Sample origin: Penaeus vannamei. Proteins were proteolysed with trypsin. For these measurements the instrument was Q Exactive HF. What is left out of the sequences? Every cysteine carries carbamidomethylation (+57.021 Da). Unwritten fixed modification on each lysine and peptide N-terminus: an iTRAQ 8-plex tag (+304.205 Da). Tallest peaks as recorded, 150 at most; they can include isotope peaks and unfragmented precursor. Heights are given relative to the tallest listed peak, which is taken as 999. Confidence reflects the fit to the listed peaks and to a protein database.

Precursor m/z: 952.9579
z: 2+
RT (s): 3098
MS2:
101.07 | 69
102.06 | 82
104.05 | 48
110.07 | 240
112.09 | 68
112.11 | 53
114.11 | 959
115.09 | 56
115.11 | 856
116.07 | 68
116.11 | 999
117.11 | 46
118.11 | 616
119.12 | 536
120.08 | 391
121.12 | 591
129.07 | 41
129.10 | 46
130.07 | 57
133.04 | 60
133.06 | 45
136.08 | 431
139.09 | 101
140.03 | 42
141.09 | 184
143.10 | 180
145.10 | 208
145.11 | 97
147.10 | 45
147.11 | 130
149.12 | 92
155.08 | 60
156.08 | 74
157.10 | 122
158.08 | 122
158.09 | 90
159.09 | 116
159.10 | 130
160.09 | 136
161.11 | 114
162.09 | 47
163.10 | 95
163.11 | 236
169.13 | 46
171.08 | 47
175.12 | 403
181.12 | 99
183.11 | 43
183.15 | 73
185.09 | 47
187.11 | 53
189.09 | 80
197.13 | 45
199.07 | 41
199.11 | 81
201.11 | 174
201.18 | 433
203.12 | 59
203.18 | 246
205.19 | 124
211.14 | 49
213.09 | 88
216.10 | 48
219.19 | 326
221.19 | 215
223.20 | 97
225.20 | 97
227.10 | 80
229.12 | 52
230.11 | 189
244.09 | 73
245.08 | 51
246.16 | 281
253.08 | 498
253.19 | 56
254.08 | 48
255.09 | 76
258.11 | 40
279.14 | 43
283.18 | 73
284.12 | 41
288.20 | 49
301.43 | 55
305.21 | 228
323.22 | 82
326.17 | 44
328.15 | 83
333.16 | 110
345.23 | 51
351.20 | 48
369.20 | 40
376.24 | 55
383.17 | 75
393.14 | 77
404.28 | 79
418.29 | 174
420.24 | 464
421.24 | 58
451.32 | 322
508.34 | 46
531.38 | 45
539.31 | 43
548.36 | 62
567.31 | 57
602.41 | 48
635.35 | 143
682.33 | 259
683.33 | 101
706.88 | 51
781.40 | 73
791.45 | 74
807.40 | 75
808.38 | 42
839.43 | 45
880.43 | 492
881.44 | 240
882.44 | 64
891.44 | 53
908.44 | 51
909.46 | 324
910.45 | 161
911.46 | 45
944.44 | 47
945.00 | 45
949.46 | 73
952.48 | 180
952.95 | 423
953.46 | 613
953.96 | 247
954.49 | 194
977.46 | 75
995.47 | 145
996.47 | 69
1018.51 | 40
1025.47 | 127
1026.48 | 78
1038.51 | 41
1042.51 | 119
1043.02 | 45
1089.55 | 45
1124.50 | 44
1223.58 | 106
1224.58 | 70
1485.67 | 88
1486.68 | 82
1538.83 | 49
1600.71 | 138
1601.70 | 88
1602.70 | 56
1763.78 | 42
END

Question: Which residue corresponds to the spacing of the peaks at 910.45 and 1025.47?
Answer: The match is asparagine (N) with deamidation: gap 115.02, residue mass 115.03.

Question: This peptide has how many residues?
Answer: 13 residues.

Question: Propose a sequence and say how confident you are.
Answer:
1) DFDVEN[Deamidated]MNLFEAR 0.99

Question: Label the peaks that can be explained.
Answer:
m/z 102.06: Imm-E
m/z 104.05: Imm-M
m/z 112.09: Imm-R-NH3
m/z 114.11: reporter ion
m/z 115.11: reporter ion
m/z 116.11: reporter ion
m/z 117.11: reporter ion
m/z 118.11: reporter ion
m/z 119.12: reporter ion
m/z 121.12: reporter ion
m/z 158.09: y1-NH3
m/z 175.12: y1
m/z 246.16: y2
m/z 420.24: b1
m/z 421.24: b1 iso1
m/z 539.31: a2
m/z 567.31: b2
m/z 635.35: y5
m/z 682.33: b3
m/z 683.33: b3 iso1
m/z 781.40: b4
m/z 880.43: y7
m/z 881.44: y7 iso1
m/z 882.44: y7 iso2
m/z 910.45: b5
m/z 911.46: b5 iso1
m/z 944.44: parent-NH3^2
m/z 952.95: parent^2
m/z 953.46: parent^2 iso1
m/z 953.96: parent^2 iso2
m/z 977.46: y8-H2O
m/z 995.47: y8
m/z 996.47: y8 iso1
m/z 1025.47: b6
m/z 1026.48: b6 iso1
m/z 1124.50: y9
m/z 1223.58: y10
m/z 1224.58: y10 iso1
m/z 1485.67: y12
m/z 1486.68: y12 iso1

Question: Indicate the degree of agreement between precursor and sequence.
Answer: Calculated m/z 952.9537 implies an error of +4.4 ppm.